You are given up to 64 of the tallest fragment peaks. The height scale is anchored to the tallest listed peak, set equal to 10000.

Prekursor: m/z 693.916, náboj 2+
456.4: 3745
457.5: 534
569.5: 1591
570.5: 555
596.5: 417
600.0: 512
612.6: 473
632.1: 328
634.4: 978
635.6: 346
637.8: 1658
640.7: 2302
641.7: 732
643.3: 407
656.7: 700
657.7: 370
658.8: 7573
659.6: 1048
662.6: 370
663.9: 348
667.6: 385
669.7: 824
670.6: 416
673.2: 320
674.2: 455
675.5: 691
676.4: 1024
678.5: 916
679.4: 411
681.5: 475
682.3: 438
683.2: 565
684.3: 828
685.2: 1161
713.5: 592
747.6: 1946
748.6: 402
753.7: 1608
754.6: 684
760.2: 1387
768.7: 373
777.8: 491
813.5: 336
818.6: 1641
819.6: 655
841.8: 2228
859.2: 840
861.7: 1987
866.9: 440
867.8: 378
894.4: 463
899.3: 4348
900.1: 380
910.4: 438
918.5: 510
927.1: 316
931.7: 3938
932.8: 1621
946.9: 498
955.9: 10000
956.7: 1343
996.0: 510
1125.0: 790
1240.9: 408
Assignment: VYEELLAIPVIK
How sure: 99%
Theoretical neutral mass: 1385.8170 Da; Backbone bonds with an ion: 8 of 11; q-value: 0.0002; Precursor neutral mass: 1385.817 Da; Stretches of unproven order: V1-Y2, P9-I11
Fragment annotation: 456.4 y(4) | 569.5 y(5) +I | 640.7 y(6) +A | 753.7 y(7) +L | 866.9 y(8) +L | 996.0 y(9) +E | 1125.0 y(10) +E | 634.4 b(5) | 747.6 b(6) +L | 818.6 b(7) +A | 931.7 b(8) +I | 1240.9 b(11) +PVI | 685.2 p-H2O++ | 457.5 y(4) isotope | 570.5 y(5) isotope | 635.6 b(5) isotope | 641.7 y(6) isotope | 748.6 b(6) isotope | 754.6 y(7) isotope | 819.6 b(7) isotope | 932.8 b(8) isotope

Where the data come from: The sample derives from Selaginella moellendorffii. Protein digestion was performed with trypsin. Instrument | Orbitrap Fusion Lumos. MS2 resolution: low (0.5 m/z tolerance).